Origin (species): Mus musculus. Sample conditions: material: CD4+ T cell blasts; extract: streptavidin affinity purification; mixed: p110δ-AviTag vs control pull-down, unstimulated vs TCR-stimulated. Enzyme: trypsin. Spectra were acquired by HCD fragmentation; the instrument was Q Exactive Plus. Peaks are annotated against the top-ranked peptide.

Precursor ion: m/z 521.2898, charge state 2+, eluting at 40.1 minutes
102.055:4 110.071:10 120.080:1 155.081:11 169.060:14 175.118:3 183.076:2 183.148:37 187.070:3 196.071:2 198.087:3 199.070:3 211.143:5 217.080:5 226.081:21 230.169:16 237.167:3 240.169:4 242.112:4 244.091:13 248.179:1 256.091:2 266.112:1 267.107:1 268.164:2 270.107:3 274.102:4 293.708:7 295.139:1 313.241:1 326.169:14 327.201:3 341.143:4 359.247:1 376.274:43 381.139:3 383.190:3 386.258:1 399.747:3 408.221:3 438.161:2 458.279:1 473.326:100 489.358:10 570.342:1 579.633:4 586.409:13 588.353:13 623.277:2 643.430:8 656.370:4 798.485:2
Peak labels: 376.274 -> y1 +K(tmt), 473.326 -> y2 +P, 588.353 -> y3 +D, 798.485 -> y5 +PI, 399.747 -> y5^2, 187.070 -> b2 +(ac)-GS, 244.091 -> b3 +G, 341.143 -> b4 +P, 359.247 -> y1-17, 570.342 -> y3-18, 169.060 -> b2-18, 226.081 -> b3-18, 155.081 -> GP internal, 183.148 -> PI-28 internal, 211.143 -> PI internal, 242.112 -> SGP internal, 268.164 -> GPI internal, 326.169 -> PID internal, 383.190 -> GPID internal, 230.169 -> whole tag
Proposed peptide: (ac)-GSGPIDPK(tmt) [secure]
Modified residues: acetylation on the N-terminus and a TMT 6/10/11-plex tag on K8; Formula: C43[13C]4H77N10[15N]O15; Theoretical neutral mass: 1040.5705 Da; Error: -5.2 ppm; Intensity explained: 72%; Bond coverage: 6 of 7; Taxon: Mus musculus; Neutral mass: 1040.565 Da